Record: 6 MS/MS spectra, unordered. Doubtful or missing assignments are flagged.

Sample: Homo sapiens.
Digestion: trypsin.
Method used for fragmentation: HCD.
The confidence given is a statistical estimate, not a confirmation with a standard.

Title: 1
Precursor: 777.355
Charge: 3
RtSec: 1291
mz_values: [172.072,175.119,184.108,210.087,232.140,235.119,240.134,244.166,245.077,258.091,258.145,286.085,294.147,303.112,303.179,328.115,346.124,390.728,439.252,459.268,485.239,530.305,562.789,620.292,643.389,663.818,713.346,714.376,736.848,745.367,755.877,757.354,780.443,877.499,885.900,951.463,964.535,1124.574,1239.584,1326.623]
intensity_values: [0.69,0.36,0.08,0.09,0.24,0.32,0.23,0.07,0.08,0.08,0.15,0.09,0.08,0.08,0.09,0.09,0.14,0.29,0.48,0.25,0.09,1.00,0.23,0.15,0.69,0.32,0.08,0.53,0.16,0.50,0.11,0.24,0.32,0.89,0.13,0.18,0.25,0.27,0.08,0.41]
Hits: {"[Carbamyl]-QMEKDETVSDC[Carbamidomethyl]SPHIANIGR": 0.99}
Molecular formula: C93H152N30O36S2 | Theoretical neutral mass: 2329.0427 Da
Marked peaks: 175.119 y1, 232.140 y2, 459.268 y4, 530.305 y5, 643.389 y6, 780.443 y7, 390.728 y7++, 877.499 y8, 439.252 y8++, 964.535 y9, 1124.574 y10, 562.789 y10++, 1239.584 y11, 620.292 y11++, 1326.623 y12, 663.818 y12++, 713.346 y13++, 885.900 y16++, 172.072 b1, 303.112 b2, 286.085 b2-NH3, 235.119 int(PH), 240.134 int(EK-H2O), 245.077 int(DE), 258.145 int(EK), 328.115 int(DET-H2O), 346.124 int(DET)

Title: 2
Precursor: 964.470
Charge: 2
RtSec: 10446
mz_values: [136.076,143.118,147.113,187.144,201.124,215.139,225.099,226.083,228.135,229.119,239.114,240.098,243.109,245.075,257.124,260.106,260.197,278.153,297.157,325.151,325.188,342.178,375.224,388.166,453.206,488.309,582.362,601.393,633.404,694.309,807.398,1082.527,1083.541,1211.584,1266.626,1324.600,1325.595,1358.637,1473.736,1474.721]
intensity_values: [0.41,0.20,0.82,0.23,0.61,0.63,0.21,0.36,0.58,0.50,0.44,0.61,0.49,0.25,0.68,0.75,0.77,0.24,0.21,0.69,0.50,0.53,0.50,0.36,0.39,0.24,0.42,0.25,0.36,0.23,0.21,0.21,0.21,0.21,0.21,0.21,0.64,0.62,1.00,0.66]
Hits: {"QNVQVFEFQLTAEDMK picked at isotope +1": 0.90}
Molecular formula: C85H131N21O28S | Theoretical neutral mass: 1925.9193 Da
Marked peaks: 147.113 y1, 278.153 y2, 694.309 y6, 807.398 y7, 1082.527 y9, 1358.637 y11, 243.109 b2, 342.178 b3, 225.099 b2-H2O, 226.083 b2-NH3, 325.151 b3-NH3, 453.206 b4-NH3

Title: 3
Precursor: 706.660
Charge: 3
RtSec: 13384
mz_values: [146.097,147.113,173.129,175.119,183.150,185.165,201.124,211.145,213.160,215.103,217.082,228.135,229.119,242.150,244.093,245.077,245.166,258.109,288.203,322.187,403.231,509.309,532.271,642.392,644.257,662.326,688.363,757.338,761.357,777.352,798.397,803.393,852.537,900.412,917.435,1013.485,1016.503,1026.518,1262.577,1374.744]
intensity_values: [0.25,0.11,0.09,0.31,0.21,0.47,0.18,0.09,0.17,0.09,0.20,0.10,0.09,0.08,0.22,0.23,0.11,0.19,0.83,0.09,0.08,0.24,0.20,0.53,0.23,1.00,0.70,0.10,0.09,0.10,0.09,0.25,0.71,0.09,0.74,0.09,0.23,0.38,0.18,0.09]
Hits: {"DQ[Deamidated]QEAALVDMVNDGVEDLR": 0.55, "DQQ[Deamidated]EAALVDMVNDGVEDLR": 0.45}
Marked peaks (first sequence): 175.119 y1, 288.203 y2, 403.231 y3, 532.271 y4, 688.363 y6, 803.393 y7, 917.435 y8, 1016.503 y9, 1262.577 y11, 245.077 b2, 644.257 b6, 757.338 b7, 900.412 y8-NH3, 217.082 a2, 185.165 int(LV-CO), 201.124 int(VE-CO), 213.160 int(LV), 215.103 int(VD), 229.119 int(VE), 258.109 int(Q[Deamidated]Q)

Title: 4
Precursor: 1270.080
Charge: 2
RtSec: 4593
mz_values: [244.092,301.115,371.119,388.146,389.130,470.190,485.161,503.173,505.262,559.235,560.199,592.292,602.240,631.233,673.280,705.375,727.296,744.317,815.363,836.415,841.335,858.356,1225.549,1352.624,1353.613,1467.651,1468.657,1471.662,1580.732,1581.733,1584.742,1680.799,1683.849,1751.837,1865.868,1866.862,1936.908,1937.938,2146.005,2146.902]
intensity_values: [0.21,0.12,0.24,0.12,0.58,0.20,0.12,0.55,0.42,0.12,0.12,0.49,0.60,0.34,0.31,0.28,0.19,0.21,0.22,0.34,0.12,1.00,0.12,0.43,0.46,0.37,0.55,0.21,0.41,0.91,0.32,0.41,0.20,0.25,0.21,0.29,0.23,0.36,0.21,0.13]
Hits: {"AETSDVAN[Deamidated]AVLDGADC[Carbamidomethyl]IMLSGETAK": 0.90}
Molecular formula: C103H171N27O43S2 | Theoretical neutral mass: 2538.1465 Da
Marked peaks: 505.262 y5, 592.292 y6, 705.375 y7, 836.415 y8, 1352.624 y13, 1467.651 y14, 1580.732 y15, 1865.868 y18, 1936.908 y19, 1225.549 y24-H2O++, 244.092 int(DGA), 1468.657 y14 M+1, 1866.862 y18 M+1

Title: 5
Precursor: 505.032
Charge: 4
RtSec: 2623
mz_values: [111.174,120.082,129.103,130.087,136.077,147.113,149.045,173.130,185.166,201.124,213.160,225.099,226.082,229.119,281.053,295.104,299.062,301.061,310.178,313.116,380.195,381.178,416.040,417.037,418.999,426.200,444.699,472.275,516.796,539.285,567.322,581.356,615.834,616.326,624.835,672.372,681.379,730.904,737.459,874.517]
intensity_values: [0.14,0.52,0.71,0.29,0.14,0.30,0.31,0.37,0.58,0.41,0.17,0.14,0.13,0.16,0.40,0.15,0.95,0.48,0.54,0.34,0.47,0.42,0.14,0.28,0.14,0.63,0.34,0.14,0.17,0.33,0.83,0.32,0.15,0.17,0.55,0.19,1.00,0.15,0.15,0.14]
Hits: {"ENSLLVLDTASHSIKVYK": 0.99}
Molecular formula: C90H149N23O29 | Theoretical neutral mass: 2016.0892 Da
Marked peaks: 147.113 y1, 310.178 y2, 737.459 y6, 874.517 y7, 516.796 y9++, 567.322 y10++, 624.835 y11++, 681.379 y12++, 730.904 y13++, 129.103 y1-H2O, 130.087 y1-NH3, 472.275 y8-H2O++, 615.834 y11-H2O++, 616.326 y11-NH3++, 672.372 y12-H2O++, 226.082 b2-H2O, 313.116 b3-H2O, 426.200 b4-H2O, 539.285 b5-H2O, 173.130 int(SL-CO), 185.166 int(LV-CO), 201.124 int(SL), 213.160 int(LV), 225.099 int(SH), 229.119 int(LD), 136.077 imm. Y

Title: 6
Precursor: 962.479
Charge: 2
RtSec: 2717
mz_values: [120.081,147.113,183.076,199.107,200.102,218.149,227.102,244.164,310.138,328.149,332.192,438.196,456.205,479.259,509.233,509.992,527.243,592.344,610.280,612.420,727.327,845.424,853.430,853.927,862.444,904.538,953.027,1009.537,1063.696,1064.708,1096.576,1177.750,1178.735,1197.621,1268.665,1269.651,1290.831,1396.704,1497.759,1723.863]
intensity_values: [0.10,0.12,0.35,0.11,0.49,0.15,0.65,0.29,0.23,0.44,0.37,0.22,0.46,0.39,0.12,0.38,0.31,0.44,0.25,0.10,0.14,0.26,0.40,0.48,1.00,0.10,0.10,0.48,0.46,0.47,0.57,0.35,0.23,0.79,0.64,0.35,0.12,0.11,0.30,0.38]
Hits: {"AQPETQATSFGNVLFNAK picked at isotope +1": 0.90}
Molecular formula: C85H131N23O28 | Theoretical neutral mass: 1921.9534 Da
Marked peaks: 147.113 y1, 218.149 y2, 332.192 y3, 479.259 y4, 592.344 y5, 1009.537 y9, 1096.576 y10, 1197.621 y11, 1268.665 y12, 1396.704 y13, 1497.759 y14, 1723.863 y16, 862.444 y16++, 200.102 b2, 527.243 b5, 853.430 y16-H2O++, 853.927 y16-NH3++, 183.076 b2-NH3, 509.233 b5-H2O, 199.107 int(PE-CO), 227.102 int(PE), 310.138 int(PET-H2O), 328.149 int(PET), 456.205 int(QPET), 120.081 imm. F